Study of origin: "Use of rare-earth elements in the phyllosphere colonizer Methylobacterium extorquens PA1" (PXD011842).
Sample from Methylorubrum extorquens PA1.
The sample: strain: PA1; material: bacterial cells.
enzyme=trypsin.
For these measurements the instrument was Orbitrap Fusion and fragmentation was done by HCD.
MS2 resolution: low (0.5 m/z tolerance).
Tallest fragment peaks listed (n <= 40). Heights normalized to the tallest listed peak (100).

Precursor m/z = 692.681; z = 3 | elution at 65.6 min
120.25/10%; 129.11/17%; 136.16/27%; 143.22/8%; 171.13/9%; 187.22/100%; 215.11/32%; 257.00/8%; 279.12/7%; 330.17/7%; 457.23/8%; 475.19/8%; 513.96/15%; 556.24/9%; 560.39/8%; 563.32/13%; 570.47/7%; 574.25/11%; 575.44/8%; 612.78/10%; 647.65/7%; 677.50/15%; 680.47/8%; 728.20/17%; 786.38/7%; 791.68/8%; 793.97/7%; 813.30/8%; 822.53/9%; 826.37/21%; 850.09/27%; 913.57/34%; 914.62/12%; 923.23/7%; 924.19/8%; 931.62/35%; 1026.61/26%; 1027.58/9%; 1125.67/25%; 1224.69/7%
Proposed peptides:
  TLYDETEVVLSGGHSEIAR [near certain]
Theoretical neutral mass: 2075.0171 Da | Bond coverage: 9 of 18 | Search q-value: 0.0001 | From protein: Bifunctional uridylyltransferase/uridylyl-removing enzyme (glnD, A0AAX3WG94) | Residues: 633-651 | Species: Methylorubrum extorquens | Precursor neutral mass: 2075.021 Da
What each peak is:
120.25/10% (n/a); 129.11/17% (n/a); 136.16/27% (imm(Y)); 143.22/8% (n/a); 171.13/9% (n/a); 187.22/100% (a2); 215.11/32% (b2); 257.00/8% (n/a); 279.12/7% (n/a); 330.17/7% (n/a); 457.23/8% (y9++); 475.19/8% (b4-H2O); 513.96/15% (y10++); 556.24/9% (n/a); 560.39/8% (n/a); 563.32/13% (y11++); 570.47/7% (n/a); 574.25/11% (n/a); 575.44/8% (n/a); 612.78/10% (y12++); 647.65/7% (n/a); 677.50/15% (y13++); 680.47/8% (n/a); 728.20/17% (y14++); 786.38/7% (n/a); 791.68/8% (n/a); 793.97/7% (n/a); 813.30/8% (n/a); 822.53/9% (n/a); 826.37/21% (y8); 850.09/27% (y16++); 913.57/34% (y9); 914.62/12% (y9 13C); 923.23/7% (n/a); 924.19/8% (n/a); 931.62/35% (y17++); 1026.61/26% (y10); 1027.58/9% (y10 13C); 1125.67/25% (y11); 1224.69/7% (y12)